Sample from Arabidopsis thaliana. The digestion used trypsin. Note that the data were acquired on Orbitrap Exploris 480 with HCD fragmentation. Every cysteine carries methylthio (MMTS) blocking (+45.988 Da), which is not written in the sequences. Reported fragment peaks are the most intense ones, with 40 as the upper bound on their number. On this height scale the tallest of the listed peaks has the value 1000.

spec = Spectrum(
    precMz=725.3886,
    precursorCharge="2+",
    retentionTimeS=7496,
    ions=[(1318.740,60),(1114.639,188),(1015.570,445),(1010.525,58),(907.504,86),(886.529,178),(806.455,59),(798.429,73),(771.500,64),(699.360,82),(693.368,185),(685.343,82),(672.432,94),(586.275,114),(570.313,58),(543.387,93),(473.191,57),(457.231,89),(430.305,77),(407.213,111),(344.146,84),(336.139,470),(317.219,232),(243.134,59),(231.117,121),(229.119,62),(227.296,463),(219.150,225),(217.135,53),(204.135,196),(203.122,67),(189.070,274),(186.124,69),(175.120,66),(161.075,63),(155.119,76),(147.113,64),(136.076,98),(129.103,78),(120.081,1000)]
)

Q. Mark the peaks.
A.
ion	m/z
imm(F)	120.081
b3	336.139
y9	1015.570
b2	189.070
y3	317.219
y2	204.135
y10	1114.639
y8	886.529
y6	672.432
y5	543.387
internal-DVEL	457.231
internal-VED	344.146
y1-H2O	129.103
y4	430.305
y2-H2O	186.124
y7	771.500
y1	147.113
a2	161.075
internal-VE	229.119
y12	1318.740
internal-EL	243.134
internal-EDVE	473.191

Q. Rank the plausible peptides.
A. MGFVEDVELILGK 99%

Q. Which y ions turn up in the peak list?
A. y1, y2, y3, y4, y5, y6, y7, y8, y9, y10 and y12.

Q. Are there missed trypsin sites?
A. None present.

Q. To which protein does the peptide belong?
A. DEAD-box ATP-dependent RNA helicase 7 (RH7, Q39189), residues 263 to 275 (other genes whose proteins hold it: 2).

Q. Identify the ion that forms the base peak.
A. m/z 120.081 = imm(F); the immonium ion of phenylalanine.